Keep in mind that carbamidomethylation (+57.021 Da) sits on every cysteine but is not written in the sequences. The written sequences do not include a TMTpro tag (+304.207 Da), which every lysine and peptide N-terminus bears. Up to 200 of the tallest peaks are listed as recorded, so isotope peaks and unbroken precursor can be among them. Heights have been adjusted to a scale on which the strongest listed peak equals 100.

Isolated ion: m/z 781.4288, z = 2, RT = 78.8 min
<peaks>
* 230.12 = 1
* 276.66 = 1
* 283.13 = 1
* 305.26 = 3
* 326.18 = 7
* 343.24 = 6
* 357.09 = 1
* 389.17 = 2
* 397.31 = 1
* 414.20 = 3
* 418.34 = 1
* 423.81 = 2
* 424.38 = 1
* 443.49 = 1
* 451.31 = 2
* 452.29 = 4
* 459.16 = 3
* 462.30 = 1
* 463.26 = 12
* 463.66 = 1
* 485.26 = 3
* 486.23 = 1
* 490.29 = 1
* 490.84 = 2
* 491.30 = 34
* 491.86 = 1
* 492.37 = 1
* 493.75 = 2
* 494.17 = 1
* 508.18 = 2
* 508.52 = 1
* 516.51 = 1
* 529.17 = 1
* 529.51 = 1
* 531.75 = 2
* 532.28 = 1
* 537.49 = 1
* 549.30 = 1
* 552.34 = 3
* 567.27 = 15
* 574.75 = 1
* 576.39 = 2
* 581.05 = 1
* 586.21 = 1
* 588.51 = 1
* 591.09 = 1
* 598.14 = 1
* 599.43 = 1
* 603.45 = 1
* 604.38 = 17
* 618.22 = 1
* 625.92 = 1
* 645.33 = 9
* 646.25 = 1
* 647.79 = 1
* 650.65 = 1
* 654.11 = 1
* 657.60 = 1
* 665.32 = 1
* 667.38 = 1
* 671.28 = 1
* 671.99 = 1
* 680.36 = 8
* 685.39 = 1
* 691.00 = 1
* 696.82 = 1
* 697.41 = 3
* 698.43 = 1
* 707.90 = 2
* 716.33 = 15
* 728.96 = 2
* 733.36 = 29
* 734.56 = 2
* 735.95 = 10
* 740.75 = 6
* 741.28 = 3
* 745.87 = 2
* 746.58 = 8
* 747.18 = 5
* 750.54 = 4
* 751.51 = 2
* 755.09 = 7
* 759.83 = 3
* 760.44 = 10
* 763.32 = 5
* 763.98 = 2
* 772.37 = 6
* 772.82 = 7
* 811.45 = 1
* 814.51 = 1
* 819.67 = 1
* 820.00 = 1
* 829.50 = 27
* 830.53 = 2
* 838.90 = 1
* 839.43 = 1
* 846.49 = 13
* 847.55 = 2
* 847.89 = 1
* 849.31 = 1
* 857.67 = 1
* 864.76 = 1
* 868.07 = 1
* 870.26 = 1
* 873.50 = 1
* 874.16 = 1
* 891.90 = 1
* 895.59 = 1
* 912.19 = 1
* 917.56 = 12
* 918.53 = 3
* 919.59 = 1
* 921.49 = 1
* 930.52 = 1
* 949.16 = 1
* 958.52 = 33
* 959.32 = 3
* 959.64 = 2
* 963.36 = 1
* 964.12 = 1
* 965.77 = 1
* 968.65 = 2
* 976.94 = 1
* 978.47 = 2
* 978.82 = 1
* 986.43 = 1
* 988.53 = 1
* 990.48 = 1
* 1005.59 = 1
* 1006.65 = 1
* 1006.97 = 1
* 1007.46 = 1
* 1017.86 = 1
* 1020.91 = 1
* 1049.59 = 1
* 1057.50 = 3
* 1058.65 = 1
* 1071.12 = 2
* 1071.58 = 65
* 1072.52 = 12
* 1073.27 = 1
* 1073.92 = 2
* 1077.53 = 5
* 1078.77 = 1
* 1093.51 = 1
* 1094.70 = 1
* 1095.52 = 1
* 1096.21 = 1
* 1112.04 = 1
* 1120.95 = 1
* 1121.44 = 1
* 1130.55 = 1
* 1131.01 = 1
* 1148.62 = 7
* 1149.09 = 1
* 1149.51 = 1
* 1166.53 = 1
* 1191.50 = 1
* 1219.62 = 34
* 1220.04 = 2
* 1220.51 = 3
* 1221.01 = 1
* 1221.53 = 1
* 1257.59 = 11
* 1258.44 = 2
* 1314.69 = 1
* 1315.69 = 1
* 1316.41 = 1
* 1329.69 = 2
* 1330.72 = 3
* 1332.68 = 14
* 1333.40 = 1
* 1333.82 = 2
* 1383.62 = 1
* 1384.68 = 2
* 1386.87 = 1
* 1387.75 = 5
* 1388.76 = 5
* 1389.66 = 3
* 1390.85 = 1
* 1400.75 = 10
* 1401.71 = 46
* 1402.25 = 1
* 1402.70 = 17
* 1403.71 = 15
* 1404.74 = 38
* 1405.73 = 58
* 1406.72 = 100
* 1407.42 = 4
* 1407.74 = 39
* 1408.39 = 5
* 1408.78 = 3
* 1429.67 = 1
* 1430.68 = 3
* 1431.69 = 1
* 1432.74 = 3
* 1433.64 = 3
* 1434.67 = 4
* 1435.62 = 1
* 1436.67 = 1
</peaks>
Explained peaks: 343.24 is y(3) +PAR, 414.20 is y(4) +A, 485.26 is y(5) +A, 645.33 is y(6) +C, 716.33 is y(7) +A, 829.50 is y(8) +I, 958.52 is y(9) +E, 1071.58 is y(10) +I, 491.30 is b(1) +W, 604.38 is b(2) +I, 733.36 is b(3) +E, 846.49 is b(4) +I, 917.56 is b(5) +A, 1077.53 is b(6) +C, 1148.62 is b(7) +A, 1219.62 is b(8) +A, 1387.75 is b(10) +PA, 326.18 is y(3)-NH3, 463.26 is a(1), 486.23 is y(5) 13C, 646.25 is y(6) 13C, 734.56 is b(3) 13C, 830.53 is y(8) 13C, 847.55 is b(4) 13C, 918.53 is b(5) 13C, 959.32 is y(9) 13C, 1072.52 is y(10) 13C, 1388.76 is b(10) 13C
Call: WIEIACAAPAR
Confidence: high
Modified residues: only the fixed ones
Precursor mass error: +1.5 ppm
From protein: D-hydantoinase (KY5_6703, A0A291QJ36)
Residues: 366-376
Taxon: Streptomyces formicae
Order not fixed by the main ion series: P9-A10

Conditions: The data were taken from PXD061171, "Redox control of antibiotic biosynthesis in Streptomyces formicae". The sample was obtained from Streptomyces formicae. Digested with trypsin. Mass spectrometer: Orbitrap Eclipse. Fragmentation method: CID. Fragment m/z values are accurate only to about 0.5.